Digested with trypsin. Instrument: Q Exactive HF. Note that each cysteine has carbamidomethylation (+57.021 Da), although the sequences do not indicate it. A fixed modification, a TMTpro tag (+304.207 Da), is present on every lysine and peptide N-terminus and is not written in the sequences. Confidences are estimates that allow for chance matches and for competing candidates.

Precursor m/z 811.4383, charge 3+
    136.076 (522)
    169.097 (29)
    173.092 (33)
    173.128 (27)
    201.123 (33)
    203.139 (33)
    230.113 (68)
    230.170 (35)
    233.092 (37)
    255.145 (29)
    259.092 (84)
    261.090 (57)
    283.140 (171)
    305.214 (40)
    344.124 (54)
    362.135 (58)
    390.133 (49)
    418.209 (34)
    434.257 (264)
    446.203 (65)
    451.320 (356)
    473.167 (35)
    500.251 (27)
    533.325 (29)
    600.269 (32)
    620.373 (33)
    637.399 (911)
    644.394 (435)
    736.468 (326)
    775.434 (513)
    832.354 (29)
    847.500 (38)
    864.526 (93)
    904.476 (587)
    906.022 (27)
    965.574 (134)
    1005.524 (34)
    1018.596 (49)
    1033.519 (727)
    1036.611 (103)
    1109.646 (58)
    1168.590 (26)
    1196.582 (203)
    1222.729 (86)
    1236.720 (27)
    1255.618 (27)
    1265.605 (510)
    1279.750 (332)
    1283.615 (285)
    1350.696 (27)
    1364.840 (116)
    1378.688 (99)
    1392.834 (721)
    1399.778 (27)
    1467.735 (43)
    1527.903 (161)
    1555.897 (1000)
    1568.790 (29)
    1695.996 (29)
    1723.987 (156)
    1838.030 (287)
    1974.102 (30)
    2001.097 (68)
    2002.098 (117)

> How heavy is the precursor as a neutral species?
Multiplying (m/z − 1.00728) by 3 gives a neutral mass of 2431.293 Da.

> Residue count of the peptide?
15 amino acid residues.

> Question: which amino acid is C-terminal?
K (lysine).

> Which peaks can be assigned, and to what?
451.320 y1 | 637.399 y2 | 736.468 y3 | 864.526 y4 | 965.574 y5 | 1036.611 y6 | 1236.720 y8 | 1399.778 y9 | 434.257 b1 | 644.394 b3 | 775.434 b4 | 904.476 b5 | 1033.519 b6 | 1196.582 b7 | 1283.615 b8 | 1467.735 b10 | 1568.790 b11 | 620.373 y2-NH3 | 847.500 y4-NH3 | 1018.596 y6-H2O | 1265.605 b8-H2O | 1378.688 b9-H2O | 1005.524 a6 | 1168.590 a7 | 1255.618 a8 | 173.092 AT internal | 173.128 SI-CO internal | 201.123 SI internal | 230.113 TQ internal | 259.092 EE internal | 261.090 ME internal | 390.133 MEE internal | 600.269 PLMEE internal | 136.076 Imm-Y | 305.214 whole tag

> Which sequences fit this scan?
#1 EPLMEEYSIATQVWK [0.99]